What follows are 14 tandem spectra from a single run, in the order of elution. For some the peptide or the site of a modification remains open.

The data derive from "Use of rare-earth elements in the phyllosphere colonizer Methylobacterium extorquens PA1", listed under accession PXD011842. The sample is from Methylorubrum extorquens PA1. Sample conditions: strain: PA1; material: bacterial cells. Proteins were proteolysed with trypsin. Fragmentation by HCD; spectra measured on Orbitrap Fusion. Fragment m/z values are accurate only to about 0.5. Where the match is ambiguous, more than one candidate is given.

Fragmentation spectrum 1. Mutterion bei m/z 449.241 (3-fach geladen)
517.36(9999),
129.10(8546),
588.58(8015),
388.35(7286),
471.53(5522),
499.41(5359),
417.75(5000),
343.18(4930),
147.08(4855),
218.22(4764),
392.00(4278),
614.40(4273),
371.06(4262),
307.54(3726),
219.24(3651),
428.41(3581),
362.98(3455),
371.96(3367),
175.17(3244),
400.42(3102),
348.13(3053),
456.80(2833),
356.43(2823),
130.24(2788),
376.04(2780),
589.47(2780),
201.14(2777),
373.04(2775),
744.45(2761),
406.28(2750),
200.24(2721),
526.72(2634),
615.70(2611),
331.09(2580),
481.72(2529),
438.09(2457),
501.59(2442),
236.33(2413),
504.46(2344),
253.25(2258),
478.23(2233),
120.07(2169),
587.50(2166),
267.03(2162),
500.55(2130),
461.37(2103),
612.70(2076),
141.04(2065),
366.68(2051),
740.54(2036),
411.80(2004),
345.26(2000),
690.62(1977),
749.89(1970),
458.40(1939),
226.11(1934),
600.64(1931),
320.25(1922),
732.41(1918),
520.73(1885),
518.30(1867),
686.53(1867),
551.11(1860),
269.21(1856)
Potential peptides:
1. IRSAADGSAEGLAK | 99%
What each peak is: 147.08 [y1], 200.24 [y2-H2O], 218.22 [y2], 253.25 [b2-NH3], 366.68 [y8 2+], 388.35 [y4], 428.41 [b4], 499.41 [b5], 500.55 [b5 13C], 517.36 [y5], 518.30 [y5 13C], 588.58 [y6], 589.47 [y6 13C], 600.64 [b13 2+], 614.40 [b6], 732.41 [y8]

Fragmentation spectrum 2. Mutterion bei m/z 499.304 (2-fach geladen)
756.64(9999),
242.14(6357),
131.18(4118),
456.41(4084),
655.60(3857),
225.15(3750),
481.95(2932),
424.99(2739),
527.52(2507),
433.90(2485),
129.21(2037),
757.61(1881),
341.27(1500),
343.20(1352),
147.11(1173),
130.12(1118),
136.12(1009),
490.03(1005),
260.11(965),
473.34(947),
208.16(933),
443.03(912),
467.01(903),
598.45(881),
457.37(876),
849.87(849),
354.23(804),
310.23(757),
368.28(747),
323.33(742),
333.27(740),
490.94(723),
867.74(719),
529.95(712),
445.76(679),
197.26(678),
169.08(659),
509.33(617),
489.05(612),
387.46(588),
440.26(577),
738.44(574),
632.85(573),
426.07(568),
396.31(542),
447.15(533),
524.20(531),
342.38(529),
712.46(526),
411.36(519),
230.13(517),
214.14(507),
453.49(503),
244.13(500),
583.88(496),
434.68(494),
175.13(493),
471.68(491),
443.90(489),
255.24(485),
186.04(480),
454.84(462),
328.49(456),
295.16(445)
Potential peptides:
1. LQTGAAPVLK | 99%
What each peak is: 129.21 [y1-H2O], 147.11 [y1], 214.14 [a2], 225.15 [b2-NH3], 242.14 [b2], 260.11 [y2], 341.27 [y3-H2O], 343.20 [b3], 433.90 [y9-H2O 2+], 443.03 [y9 2+], 456.41 [y4], 457.37 [y4 13C], 524.20 [b6-H2O], 527.52 [y5], 598.45 [y6], 655.60 [y7], 756.64 [y8], 757.61 [y8 13C]

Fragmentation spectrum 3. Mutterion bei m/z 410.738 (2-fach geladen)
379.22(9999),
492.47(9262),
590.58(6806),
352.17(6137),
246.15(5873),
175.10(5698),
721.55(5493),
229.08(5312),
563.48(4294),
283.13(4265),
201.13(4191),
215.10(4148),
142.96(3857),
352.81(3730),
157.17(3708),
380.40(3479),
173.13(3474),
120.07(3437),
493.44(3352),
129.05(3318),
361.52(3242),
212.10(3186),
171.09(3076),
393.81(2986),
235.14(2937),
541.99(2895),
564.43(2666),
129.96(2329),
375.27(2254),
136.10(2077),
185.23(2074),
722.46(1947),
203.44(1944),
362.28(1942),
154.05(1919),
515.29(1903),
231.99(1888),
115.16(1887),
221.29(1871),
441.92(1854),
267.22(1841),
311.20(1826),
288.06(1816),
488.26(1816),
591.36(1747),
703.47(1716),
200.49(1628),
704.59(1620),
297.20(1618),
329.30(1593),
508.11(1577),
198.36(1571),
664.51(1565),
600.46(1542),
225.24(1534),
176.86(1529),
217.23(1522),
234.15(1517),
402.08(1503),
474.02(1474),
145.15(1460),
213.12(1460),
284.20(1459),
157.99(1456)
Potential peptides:
1. VGTAIFGR | 99%
What each peak is: 120.07 [F immonium], 129.05 [a2], 157.17 [b2], 175.10 [y1], 311.20 [b4-H2O], 329.30 [b4], 361.52 [y7 2+], 379.22 [y3], 380.40 [y3 13C], 402.08 [precursor-H2O 2+], 492.47 [y4], 493.44 [y4 13C], 563.48 [y5], 664.51 [y6], 721.55 [y7], 722.46 [y7 13C]

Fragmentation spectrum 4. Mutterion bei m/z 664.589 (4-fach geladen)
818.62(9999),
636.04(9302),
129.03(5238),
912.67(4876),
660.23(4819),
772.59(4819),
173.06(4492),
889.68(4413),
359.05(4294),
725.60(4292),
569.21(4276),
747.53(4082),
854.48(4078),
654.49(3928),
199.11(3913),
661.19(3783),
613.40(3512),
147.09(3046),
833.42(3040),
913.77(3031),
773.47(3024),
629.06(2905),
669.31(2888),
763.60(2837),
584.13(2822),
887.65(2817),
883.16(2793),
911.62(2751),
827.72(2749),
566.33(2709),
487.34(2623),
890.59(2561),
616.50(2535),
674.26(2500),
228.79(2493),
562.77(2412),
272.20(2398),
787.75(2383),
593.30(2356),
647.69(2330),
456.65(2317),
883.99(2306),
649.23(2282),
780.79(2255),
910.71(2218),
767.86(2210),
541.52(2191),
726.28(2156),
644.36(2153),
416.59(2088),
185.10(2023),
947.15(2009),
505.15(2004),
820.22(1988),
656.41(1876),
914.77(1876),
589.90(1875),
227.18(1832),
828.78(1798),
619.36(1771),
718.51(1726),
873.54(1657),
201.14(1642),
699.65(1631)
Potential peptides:
1. M[Oxidation]GHAGAIISGGKGGAEDKIAAMEAAGIR | 98%
What each peak is: 416.59 [y4], 456.65 [b10 2+], 487.34 [y5], 541.52 [b6], 616.50 [y6], 654.49 [b7], 660.23 [precursor-H2O 4+], 747.53 [y7], 763.60 [b17 2+], 780.79 [y16 2+], 818.62 [y8], 827.72 [b18 2+], 854.48 [b9], 889.68 [y9], 890.59 [y9 13C], 910.71 [b20-H2O 2+], 911.62 [b10]

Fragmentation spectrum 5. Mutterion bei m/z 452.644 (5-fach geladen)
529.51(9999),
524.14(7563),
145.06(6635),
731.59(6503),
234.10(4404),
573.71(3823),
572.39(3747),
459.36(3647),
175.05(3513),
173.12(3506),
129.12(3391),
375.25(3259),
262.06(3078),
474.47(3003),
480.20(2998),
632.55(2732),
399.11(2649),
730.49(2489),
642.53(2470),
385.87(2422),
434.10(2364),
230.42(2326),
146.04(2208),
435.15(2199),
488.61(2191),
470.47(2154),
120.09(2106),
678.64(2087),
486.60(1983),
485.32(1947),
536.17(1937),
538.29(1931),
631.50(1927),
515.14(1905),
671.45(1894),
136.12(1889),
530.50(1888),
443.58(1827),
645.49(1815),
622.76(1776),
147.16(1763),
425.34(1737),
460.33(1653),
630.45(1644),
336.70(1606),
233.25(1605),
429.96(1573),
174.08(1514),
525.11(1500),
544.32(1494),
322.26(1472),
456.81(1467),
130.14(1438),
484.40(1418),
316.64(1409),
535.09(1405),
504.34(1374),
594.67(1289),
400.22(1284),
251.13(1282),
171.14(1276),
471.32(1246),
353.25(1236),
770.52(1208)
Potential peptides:
1. EEISSPDVVGATVLLGFELGAR | 45%
What each peak is: 120.09 [F immonium], 175.05 [y1], 375.25 [y7 2+], 459.36 [b4]

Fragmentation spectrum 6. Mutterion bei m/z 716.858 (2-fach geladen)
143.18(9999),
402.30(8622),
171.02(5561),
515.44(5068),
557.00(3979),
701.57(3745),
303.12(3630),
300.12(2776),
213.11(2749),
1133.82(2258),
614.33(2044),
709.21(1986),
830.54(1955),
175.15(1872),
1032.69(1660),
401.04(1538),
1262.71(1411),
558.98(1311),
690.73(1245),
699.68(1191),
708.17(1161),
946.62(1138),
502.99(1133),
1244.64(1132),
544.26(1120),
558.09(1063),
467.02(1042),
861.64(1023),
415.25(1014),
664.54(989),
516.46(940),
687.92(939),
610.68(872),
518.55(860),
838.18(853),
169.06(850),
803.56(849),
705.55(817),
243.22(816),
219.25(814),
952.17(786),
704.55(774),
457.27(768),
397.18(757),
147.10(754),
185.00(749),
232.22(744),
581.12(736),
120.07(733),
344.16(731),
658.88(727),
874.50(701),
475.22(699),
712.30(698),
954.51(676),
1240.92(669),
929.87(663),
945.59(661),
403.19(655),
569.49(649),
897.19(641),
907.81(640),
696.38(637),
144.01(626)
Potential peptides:
1. GIETSDEWIVQR | 99%
What each peak is: 143.18 [a2], 171.02 [b2], 175.15 [y1], 300.12 [b3], 303.12 [y2], 401.04 [b4], 402.30 [y3], 403.19 [y3 13C], 515.44 [y4], 516.46 [y4 13C], 701.57 [y5], 708.17 [precursor-H2O 2+], 830.54 [y6], 945.59 [y7], 1032.69 [y8], 1133.82 [y9], 1244.64 [y10-H2O], 1262.71 [y10]

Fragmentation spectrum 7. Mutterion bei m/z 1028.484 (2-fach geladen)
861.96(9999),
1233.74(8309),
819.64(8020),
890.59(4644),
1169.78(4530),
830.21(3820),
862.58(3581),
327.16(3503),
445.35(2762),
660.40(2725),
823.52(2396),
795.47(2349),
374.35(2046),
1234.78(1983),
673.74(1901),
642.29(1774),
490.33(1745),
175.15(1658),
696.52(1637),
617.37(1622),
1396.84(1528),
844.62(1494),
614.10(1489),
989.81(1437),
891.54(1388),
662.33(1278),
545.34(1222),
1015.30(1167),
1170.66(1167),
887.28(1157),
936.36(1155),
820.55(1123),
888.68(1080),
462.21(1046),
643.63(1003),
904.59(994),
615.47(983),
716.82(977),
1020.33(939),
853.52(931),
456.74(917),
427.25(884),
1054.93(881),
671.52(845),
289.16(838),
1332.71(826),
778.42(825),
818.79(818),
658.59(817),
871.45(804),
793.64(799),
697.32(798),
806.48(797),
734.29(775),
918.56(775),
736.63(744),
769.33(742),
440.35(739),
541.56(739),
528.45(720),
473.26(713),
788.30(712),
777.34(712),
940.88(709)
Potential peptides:
1. YGLPNDYPM[Oxidation]VAPNYAAQR | 99%
What each peak is: 175.15 [y1], 374.35 [y3], 445.35 [y4], 528.45 [b5-NH3], 545.34 [b5], 617.37 [y11 2+], 660.40 [b6], 795.47 [a7], 806.48 [b7-NH3], 819.64 [y7], 820.55 [y7 13C], 823.52 [b7], 861.96 [y15 2+], 890.59 [y8], 891.54 [y8 13C], 918.56 [y16 2+], 1233.74 [y11], 1234.78 [y11 13C], 1396.84 [y12]

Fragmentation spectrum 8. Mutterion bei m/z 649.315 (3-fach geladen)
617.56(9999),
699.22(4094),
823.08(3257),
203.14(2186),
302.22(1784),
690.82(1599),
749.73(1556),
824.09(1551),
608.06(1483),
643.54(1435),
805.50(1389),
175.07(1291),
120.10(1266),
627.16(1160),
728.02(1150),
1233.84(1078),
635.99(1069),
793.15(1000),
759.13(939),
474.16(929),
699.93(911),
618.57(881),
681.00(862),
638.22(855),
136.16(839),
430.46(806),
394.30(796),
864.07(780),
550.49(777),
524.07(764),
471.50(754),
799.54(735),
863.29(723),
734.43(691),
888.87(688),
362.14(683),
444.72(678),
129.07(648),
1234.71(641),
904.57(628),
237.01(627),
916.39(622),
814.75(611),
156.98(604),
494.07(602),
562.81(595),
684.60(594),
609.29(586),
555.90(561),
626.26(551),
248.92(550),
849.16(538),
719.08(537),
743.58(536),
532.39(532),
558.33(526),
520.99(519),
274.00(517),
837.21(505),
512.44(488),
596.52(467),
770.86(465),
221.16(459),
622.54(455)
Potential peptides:
1. SDVFTYPDQTKNDFLR | 90%
What each peak is: 120.10 [F immonium], 136.16 [Y immonium], 175.07 [y1 or a2], 203.14 [b2], 302.22 [b3], 617.56 [y10 2+], 643.54 [precursor-H2O 3+], 699.22 [y11 2+ or b12 2+], 749.73 [y12 2+], 823.08 [y13 2+], 1233.84 [y10], 1234.71 [y10 13C]

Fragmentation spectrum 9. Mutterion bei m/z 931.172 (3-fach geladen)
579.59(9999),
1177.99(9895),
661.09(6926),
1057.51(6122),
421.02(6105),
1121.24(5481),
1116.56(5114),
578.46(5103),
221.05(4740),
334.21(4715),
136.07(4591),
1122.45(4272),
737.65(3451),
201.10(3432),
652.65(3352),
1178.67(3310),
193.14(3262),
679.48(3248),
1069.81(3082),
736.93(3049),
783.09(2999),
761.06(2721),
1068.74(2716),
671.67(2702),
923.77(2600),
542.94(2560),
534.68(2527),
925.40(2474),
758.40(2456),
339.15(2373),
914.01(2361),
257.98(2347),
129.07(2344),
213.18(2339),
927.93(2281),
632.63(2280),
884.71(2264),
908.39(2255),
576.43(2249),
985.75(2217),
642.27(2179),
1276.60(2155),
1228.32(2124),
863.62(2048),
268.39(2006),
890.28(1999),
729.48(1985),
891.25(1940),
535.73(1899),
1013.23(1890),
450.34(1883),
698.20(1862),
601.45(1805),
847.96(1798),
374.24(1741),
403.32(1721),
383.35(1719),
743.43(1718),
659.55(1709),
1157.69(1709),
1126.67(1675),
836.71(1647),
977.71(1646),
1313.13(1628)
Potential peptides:
1. APAVVIQGSNEREAGEVQIKDLIAGAR | 90%
What each peak is: 339.15 [b4], 374.24 [y4], 542.94 [y10 2+], 679.48 [b7], 863.62 [y16 2+], 925.40 [precursor-H2O 3+], 927.93 [y17 2+], 1057.51 [y20 2+], 1121.24 [y21 2+], 1177.99 [y22 2+], 1276.60 [y24 2+]

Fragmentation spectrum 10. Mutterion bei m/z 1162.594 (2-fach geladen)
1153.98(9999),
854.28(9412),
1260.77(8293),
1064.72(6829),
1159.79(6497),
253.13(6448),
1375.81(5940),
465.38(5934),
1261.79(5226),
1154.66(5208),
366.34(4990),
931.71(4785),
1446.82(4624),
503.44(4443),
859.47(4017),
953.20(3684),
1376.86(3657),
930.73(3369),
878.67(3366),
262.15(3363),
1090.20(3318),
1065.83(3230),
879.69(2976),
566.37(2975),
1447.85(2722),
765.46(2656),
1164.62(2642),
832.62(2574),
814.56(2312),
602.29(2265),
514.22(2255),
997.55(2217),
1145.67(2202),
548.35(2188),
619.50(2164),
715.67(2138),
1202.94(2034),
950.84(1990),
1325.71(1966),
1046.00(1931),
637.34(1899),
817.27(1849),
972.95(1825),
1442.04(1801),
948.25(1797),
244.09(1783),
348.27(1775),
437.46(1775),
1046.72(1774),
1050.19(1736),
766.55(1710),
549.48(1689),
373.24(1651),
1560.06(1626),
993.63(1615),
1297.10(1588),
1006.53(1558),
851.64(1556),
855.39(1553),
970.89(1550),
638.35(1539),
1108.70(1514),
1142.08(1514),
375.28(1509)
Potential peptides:
1. HDIVTAQLADGSADAGSIVQLSR | 99%
What each peak is: 253.13 [b2], 262.15 [y2], 348.27 [b3-H2O], 366.34 [b3], 375.28 [y3], 437.46 [a4], 465.38 [b4], 503.44 [y4], 548.35 [b5-H2O], 566.37 [b5], 602.29 [y5 or y12 2+], 619.50 [b6-H2O], 637.34 [b6], 715.67 [y6], 765.46 [b7], 766.55 [b7 13C], 859.47 [y8], 878.67 [b8], 930.73 [y9], 931.71 [b9-H2O], 1046.72 [b10-H2O], 1064.72 [b10], 1065.83 [b10 13C], 1153.98 [precursor-H2O 2+], 1260.77 [y13], 1261.79 [y13 13C], 1375.81 [y14], 1376.86 [y14 13C], 1446.82 [y15], 1560.06 [y16]

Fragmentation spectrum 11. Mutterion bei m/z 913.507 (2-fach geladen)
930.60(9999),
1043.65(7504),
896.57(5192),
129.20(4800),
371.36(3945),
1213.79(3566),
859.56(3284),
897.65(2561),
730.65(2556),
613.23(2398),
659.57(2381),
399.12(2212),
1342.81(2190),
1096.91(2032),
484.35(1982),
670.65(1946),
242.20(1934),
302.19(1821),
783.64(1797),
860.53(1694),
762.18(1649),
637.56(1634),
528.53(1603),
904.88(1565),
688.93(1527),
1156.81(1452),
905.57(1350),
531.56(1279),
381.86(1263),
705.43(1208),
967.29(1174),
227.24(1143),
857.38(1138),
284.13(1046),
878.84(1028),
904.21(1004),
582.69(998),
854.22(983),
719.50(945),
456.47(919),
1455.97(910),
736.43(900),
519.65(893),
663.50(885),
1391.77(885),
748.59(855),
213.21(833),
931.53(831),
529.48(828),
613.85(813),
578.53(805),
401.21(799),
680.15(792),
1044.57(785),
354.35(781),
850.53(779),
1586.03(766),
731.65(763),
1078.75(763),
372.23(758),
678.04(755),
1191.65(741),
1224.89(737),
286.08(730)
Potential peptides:
1. LKELEGLLAEAGALNER | 99%
What each peak is: 242.20 [b2], 286.08 [y2-H2O], 354.35 [b3-NH3], 371.36 [b3], 372.23 [b3 13C], 401.21 [y3-NH3], 456.47 [a4], 484.35 [b4], 531.56 [y4], 613.23 [b5 or b12 2+], 659.57 [y6], 670.65 [b6], 730.65 [y7], 731.65 [y7 13C], 762.18 [b15 2+], 783.64 [b7], 857.38 [y16 2+], 859.56 [y8], 860.53 [y8 13C], 896.57 [b8], 897.65 [b8 13C], 904.88 [precursor-H2O 2+], 930.60 [y9], 931.53 [y9 13C], 1043.65 [y10], 1044.57 [y10 13C], 1078.75 [b10-H2O], 1096.91 [b10], 1156.81 [y11], 1213.79 [y12], 1224.89 [b12], 1342.81 [y13], 1391.77 [b14-NH3], 1455.97 [y14]

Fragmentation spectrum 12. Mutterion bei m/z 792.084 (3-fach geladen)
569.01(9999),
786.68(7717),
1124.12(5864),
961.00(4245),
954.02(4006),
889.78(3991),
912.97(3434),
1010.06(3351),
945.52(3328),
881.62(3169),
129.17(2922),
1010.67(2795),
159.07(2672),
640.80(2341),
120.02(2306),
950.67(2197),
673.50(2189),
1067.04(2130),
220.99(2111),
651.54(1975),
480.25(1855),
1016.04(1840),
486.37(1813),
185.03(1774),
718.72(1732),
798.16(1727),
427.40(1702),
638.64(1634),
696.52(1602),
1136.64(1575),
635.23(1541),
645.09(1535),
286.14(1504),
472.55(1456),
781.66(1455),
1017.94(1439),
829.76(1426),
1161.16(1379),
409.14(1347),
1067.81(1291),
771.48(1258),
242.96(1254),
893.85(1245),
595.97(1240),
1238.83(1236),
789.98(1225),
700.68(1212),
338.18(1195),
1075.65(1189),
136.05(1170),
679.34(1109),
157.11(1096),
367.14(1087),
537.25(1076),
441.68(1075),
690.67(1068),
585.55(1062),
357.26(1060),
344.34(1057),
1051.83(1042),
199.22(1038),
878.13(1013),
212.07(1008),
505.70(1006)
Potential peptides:
1. KNIIQALNDLDWGNKTMMIR | 99%
What each peak is: 159.07 [W immonium], 569.01 [y9 2+], 651.54 [y5], 781.66 [b7], 889.78 [y15 2+], 893.85 [y7], 912.97 [b16 2+], 950.67 [y8], 1010.06 [y17 2+], 1010.67 [b9], 1067.04 [y18 2+], 1136.64 [y9], 1238.83 [b11]

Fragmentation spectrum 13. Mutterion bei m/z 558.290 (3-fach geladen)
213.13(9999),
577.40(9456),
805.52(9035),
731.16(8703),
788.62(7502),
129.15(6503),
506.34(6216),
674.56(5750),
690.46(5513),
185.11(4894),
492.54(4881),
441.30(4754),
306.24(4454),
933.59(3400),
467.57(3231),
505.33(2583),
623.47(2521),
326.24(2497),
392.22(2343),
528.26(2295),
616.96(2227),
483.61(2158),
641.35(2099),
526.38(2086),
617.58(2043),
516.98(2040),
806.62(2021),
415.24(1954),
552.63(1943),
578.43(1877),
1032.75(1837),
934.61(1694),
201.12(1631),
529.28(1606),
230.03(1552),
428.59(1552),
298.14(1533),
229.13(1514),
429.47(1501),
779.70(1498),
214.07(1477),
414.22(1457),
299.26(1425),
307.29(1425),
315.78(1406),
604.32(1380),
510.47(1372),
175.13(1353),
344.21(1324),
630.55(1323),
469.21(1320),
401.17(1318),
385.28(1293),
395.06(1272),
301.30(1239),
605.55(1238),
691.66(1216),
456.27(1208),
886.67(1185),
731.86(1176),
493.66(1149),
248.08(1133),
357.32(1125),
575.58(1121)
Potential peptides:
1. PDLDSIVKDIAAEMR | 99%
What each peak is: 175.13 [y1], 185.11 [a2], 213.13 [b2], 306.24 [y2], 326.24 [b3], 441.30 [b4], 467.57 [y8 2+], 492.54 [b9 2+], 506.34 [y4], 516.98 [y9 2+], 526.38 [y14 3+], 528.26 [b5], 552.63 [precursor-H2O 3+], 575.58 [b11-H2O 2+], 577.40 [y5], 578.43 [y5 13C], 616.96 [y11 2+], 641.35 [b6], 674.56 [y12 2+], 690.46 [y6], 731.16 [y13 2+], 788.62 [y14 2+], 805.52 [y7], 806.62 [y7 13C], 933.59 [y8], 934.61 [y8 13C], 1032.75 [y9]

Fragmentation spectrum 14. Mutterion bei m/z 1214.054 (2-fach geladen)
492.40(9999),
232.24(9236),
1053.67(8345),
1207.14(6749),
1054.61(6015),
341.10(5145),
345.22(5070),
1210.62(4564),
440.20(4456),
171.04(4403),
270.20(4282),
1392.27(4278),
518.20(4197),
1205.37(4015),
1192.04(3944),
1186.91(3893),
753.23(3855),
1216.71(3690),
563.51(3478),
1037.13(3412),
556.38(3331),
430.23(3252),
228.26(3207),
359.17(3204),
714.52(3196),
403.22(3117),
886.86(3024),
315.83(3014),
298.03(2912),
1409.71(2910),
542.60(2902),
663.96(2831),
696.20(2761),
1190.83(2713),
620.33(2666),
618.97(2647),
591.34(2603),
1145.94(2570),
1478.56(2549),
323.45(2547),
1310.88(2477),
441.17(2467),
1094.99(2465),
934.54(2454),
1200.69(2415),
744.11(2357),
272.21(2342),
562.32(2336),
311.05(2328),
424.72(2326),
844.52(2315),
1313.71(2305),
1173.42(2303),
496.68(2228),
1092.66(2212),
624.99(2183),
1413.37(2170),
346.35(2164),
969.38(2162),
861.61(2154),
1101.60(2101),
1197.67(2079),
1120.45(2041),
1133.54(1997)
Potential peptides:
1. AVTSVDGM[Oxidation]TADFYPFDMAFLGR | 90%
What each peak is: 171.04 [b2], 232.24 [y2], 272.21 [b3], 345.22 [y3], 359.17 [b4], 440.20 [b5-H2O], 492.40 [y4], 563.51 [y5], 1053.67 [y9], 1054.61 [y9 13C], 1205.37 [precursor-H2O 2+], 1216.71 [y10], 1478.56 [y12]